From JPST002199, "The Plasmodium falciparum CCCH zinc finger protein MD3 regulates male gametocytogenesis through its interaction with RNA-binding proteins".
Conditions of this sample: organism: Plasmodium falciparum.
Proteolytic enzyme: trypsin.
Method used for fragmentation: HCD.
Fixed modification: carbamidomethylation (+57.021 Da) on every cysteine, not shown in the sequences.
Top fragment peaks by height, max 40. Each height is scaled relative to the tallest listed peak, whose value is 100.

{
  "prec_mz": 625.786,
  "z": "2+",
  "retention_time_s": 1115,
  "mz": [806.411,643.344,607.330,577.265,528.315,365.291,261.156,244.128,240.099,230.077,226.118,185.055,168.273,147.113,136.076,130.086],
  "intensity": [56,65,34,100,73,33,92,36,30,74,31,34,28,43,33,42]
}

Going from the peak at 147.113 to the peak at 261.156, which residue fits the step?
With a residue mass of 114.043, asparagine (N) matches the gap of 114.043.

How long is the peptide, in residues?
11 amino acid residues.

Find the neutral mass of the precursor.
1249.557 Da, where the mass equals 2 times (m/z − 1.00728).

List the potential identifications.
1. DNNTYDGPINK	0.99

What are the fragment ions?
130.086: y1-17
136.076: imm(Y)
147.113: y1
230.077: b2
244.128: y2-17
261.156: y2
528.315: y5
643.344: y6
806.411: y7